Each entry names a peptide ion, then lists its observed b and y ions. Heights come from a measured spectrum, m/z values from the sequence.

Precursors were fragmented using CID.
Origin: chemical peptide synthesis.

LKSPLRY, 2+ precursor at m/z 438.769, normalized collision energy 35
(182.081, 30) y1+|(242.186, 300) b2+|(329.218, 100) b3+|(338.182, 10) y2+|(348.232, 50) b6++|(382.227, 110) y6++|(548.319, 280) y4+|(635.351, 999) y5+|(695.456, 30) b6+|(763.446, 10) y6+

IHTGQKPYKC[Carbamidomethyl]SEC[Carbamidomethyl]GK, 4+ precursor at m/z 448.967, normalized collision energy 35
(205.113, 20) b4++|(251.150, 280) b2+|(333.190, 10) b6++|(352.198, 30) b3+|(364.165, 60) y3+|(370.639, 120) y6++|(376.832, 360) y9+++|(405.210, 10) b10+++|(409.219, 10) b4+|(419.530, 20) y10+++|
(434.686, 40) y7++|(462.216, 10) y11+++|(463.248, 10) b8++|(481.224, 130) y12+++|(493.208, 30) y4+|(514.906, 969) y13+++|(516.218, 440) y8++|(527.296, 40) b9++|(537.278, 80) b5+|(549.585, 100) b14+++|
(560.592, 420) y14+++|(564.744, 999) y9++|(580.240, 60) y5+|(628.792, 40) y10++|(665.373, 30) b6+|(692.821, 10) y11++|(721.332, 20) y12++|(740.270, 60) y6+|(771.856, 10) y13++|(868.365, 20) y7+

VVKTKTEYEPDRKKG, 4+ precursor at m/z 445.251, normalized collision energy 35
(199.144, 40) b2+|(204.134, 10) y2+|(244.669, 70) y4++|(350.709, 160) y6++|(408.207, 20) y10+++|(428.287, 20) b4+|(430.891, 10) b11+++|(484.588, 60) y12+++|(488.330, 20) y4+|(496.762, 150) y8++|
(525.623, 20) b13+++|(527.286, 999) y13+++|(539.793, 40) b9++|(556.382, 40) b5+|(560.309, 120) y14+++|(561.283, 300) y9++|(588.319, 10) b10++|(611.807, 50) y10++|(645.832, 20) b11++|(675.854, 20) y11++|
(700.410, 40) y6+|(726.378, 100) y12++

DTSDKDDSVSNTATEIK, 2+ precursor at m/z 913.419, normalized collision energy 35
(260.197, 20) y2+|(389.239, 30) y3+|(419.141, 20) b4+|(432.227, 10) y8++|(490.287, 90) y4+|(547.236, 40) b5+|(561.324, 110) y5+|(633.260, 40) b12++|(662.372, 260) y6+|(704.352, 390) y13++|
(761.865, 120) y14++|(776.415, 120) y7+|(777.290, 300) b7+|(783.824, 20) b15++|(805.381, 270) y15++|(840.366, 10) b16++|(855.905, 999) y16++|(863.447, 559) y8+|(864.322, 240) b8+|(962.515, 160) y9+|
(963.390, 220) b9+|(1049.547, 420) y10+|(1050.422, 190) b10+|(1164.574, 350) y11+|(1265.513, 40) b12+|(1279.601, 450) y12+|(1336.550, 50) b13+|(1407.696, 50) y13+|(1437.598, 30) b14+|(1522.723, 20) y14+|
(1566.640, 110) b15+|(1679.724, 50) b16+

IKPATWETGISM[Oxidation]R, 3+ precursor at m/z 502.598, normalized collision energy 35
(175.119, 44) y1+|(205.097, 22) y3++|(242.186, 533) b2+|(261.639, 67) y4++|(290.150, 67) y5++|(322.154, 89) y2+|(340.673, 377) y6++|(349.205, 22) b6++|(405.195, 244) y7++|(409.186, 755) y3+|
(410.276, 133) b4+|(413.727, 289) b7++|(464.250, 266) b8++|(492.761, 599) b9++|(511.324, 44) b5+|(522.270, 289) y4+|(548.758, 178) y9++|(579.292, 555) y5+|(584.277, 44) y10++|(592.819, 67) b11++|
(632.803, 999) y11++|(666.337, 44) b12++|(680.340, 422) y6+|(696.851, 22) y12++|(697.403, 133) b6+|(809.382, 44) y7+|(826.446, 200) b7+|(927.493, 67) b8+|(984.515, 67) b9+

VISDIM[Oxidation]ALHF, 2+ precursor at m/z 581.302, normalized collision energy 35
(166.086, 10) y1+|(213.160, 190) b2+|(300.192, 30) b3+|(303.145, 170) y2+|(415.219, 60) b4+|(416.229, 60) y3+|(475.226, 90) y8++|(487.266, 90) y4+|(498.763, 170) b9++|(528.303, 80) b5+|
(531.768, 70) y9++|(634.302, 130) y5+|(675.338, 50) b6+|(746.375, 50) b7+|(747.386, 70) y6+|(859.459, 160) b8+|(862.413, 60) y7+|(949.445, 999) y8+|(996.518, 40) b9+

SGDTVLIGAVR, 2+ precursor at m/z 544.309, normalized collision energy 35
(175.119, 40) y1+|(260.088, 40) b3+|(274.187, 80) y2+|(345.224, 170) y3+|(361.135, 100) b4+|(402.246, 899) y4+|(414.769, 10) y8++|(460.204, 430) b5+|(472.282, 20) y9++|(515.330, 440) y5+|
(573.288, 270) b6+|(628.414, 999) y6+|(686.372, 519) b7+|(727.482, 150) y7+|(743.393, 130) b8+|(814.430, 80) b9+|(828.530, 60) y8+|(913.499, 70) b10+|(943.557, 10) y9+

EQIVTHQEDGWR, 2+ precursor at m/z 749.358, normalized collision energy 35
(258.108, 130) b2+|(361.198, 43) y2+|(371.193, 130) b3+|(418.220, 934) y3+|(418.717, 130) b7++|(464.207, 43) y7++|(470.261, 65) b4+|(483.238, 43) b8++|(514.731, 348) y8++|(533.247, 282) y4+|
(540.751, 803) b9++|(564.265, 43) y9++|(569.262, 22) b10++|(571.309, 65) b5+|(620.807, 348) y10++|(662.289, 434) y5+|(684.836, 869) y11++|(708.367, 304) b6+|(790.348, 413) y6+|(836.426, 109) b7+|
(927.407, 695) y7+|(965.469, 152) b8+|(1028.454, 999) y8+|(1080.496, 478) b9+|(1127.523, 456) y9+|(1137.517, 87) b10+|(1240.607, 130) y10+|(1323.596, 65) b11+

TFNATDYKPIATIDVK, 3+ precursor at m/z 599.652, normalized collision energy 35
(246.181, 30) y2+|(249.123, 60) b2+|(428.761, 60) y8++|(434.203, 20) b4+|(492.808, 10) y9++|(574.340, 120) y10++|(631.853, 50) y11++|(646.377, 30) y6+|(650.278, 30) b6+|(682.377, 100) y12++|
(717.896, 150) y13++|(774.917, 999) y14++|(776.388, 50) b14++|(813.341, 20) b7+|(848.451, 30) y15++|(856.514, 60) y8+|(941.436, 10) b8+